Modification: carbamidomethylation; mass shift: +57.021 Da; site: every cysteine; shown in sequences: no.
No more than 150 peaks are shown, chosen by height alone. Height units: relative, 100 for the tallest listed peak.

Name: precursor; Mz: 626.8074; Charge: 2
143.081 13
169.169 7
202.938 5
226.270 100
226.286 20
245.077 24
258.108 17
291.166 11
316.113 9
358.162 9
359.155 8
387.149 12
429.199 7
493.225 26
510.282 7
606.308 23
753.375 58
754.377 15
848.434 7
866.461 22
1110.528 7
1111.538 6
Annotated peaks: 291.166 = y3 +GSK | 493.225 = y5 +SD | 606.308 = y6 +I | 753.375 = y7 +F | 866.461 = y8 +I | 1110.528 = y10 +DE | 143.081 = b2 +AA | 258.108 = b3 +D | 387.149 = b4 +E | 359.155 = a4 | 245.077 = int(DE) | 316.113 = int(ADE) | 358.162 = int(DEI) | 429.199 = int(ADEI) | 754.377 = y7 M+1 | 1111.538 = y10 M+1
Interpretation: AADEIFISDGSK
Est. probability: 0.99
Close rivals: nothing close
Precursor mass error: +1.6 ppm
Explained intensity: 65%
Backbone bonds with an ion: 7 of 11
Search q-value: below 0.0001
Source protein: Aminotransferase class I/classII large domain-containing protein (CHLRE_17g734200v5, A8IW39)
Residues whose order the peaks leave open: S8-D9, G10-K12

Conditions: Organisms in this study: Synechocystis sp. PCC 6803 and Chlamydomonas reinhardtii. Enzyme: trypsin. The fragments were produced by HCD.